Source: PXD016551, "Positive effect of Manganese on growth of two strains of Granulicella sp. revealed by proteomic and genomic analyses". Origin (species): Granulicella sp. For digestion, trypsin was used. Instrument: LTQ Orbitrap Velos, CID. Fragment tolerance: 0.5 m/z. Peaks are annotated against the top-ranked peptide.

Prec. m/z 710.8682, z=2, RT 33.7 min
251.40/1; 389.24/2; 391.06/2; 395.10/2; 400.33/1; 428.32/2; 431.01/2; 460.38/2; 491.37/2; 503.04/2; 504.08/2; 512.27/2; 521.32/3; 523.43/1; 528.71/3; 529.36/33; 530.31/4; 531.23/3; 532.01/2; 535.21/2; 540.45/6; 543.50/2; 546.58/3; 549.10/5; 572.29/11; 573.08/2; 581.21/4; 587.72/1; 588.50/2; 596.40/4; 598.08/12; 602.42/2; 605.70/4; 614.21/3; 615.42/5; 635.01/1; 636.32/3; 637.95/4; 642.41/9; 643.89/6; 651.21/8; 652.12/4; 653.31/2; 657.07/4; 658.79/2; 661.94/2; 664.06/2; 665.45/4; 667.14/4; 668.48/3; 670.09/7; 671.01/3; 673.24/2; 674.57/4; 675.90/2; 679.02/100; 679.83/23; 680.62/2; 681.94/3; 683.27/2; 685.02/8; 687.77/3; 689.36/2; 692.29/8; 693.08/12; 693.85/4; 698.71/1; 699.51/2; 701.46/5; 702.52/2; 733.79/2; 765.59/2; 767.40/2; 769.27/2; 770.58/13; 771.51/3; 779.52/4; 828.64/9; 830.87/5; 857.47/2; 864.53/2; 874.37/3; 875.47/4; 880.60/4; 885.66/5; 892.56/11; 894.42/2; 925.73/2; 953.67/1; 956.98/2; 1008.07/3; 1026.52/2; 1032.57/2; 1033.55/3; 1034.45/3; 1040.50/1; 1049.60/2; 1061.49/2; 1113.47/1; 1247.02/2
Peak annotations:
- y4, 529.36
- y5 +L, 642.41
- y6 +K, 770.58
- y7 +D, 885.66
- y8 +M(+15.99), 1032.57
- b6, 779.52
- b7 +L, 892.56
- b7-NH3, 875.47
- y4 M+1, 530.31
- y6 M+1, 771.51
Peptide call: FLQM(+15.99)DKLPQER
Match confidence: 99%
Modifications: oxidation on M4
Elemental formula: C62H101N17O19S
Monoisotopic mass: 1419.7180 Da
Mass error: +2.7 ppm
Bond coverage: 5 of 10
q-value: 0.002
From protein: DNA-directed RNA polymerase subunit beta (rpoB, A0A4Q0T5U3)
Protein positions: 37-47
Neutral mass: 1419.722 Da
Order not shown by the fragments: F1-Q3, P8-R11